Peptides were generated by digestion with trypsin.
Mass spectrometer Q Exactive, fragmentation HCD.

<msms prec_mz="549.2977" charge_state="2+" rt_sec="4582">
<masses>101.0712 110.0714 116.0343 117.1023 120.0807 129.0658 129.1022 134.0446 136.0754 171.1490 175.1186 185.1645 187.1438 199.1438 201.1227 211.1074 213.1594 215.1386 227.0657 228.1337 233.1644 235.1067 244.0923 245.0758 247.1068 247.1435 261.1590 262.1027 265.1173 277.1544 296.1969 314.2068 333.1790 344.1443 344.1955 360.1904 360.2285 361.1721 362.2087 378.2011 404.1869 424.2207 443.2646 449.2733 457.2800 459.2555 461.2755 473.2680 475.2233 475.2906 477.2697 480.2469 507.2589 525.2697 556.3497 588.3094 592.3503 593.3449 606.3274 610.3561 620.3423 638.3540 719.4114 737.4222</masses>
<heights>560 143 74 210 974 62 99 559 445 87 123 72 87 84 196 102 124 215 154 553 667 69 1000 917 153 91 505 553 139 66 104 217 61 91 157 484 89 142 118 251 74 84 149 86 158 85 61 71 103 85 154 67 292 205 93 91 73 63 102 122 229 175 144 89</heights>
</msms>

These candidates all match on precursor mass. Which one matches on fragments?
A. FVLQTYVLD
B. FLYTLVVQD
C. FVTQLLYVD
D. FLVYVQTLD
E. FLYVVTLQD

Answer: B

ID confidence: 0.99
Matched peaks: 134.0446 = y1, 262.1027 = y2, 361.1721 = y3, 261.1590 = b2, 424.2207 = b3, 525.2697 = b4, 638.3540 = b5, 737.4222 = b6, 116.0343 = y1-H2O, 244.0923 = y2-H2O, 245.0758 = y2-NH3, 344.1443 = y3-NH3, 507.2589 = b4-H2O, 620.3423 = b5-H2O, 719.4114 = b6-H2O, 233.1644 = a2, 610.3561 = a5, 171.1490 = internal VV-CO, 185.1645 = internal LV-CO, 187.1438 = internal TL-CO, 199.1438 = internal VV, 213.1594 = internal LV, 215.1386 = internal TL, 228.1337 = internal VQ, 247.1068 = internal YT-H2O, 265.1173 = internal YT, 277.1544 = internal LY, 296.1969 = internal TLV-H2O, 314.2068 = internal TLV, 360.1904 = internal LYT-H2O, 378.2011 = internal LYT, 477.2697 = internal YTLV, 101.0712 = imm(Q), 120.0807 = imm(F), 136.0754 = imm(Y)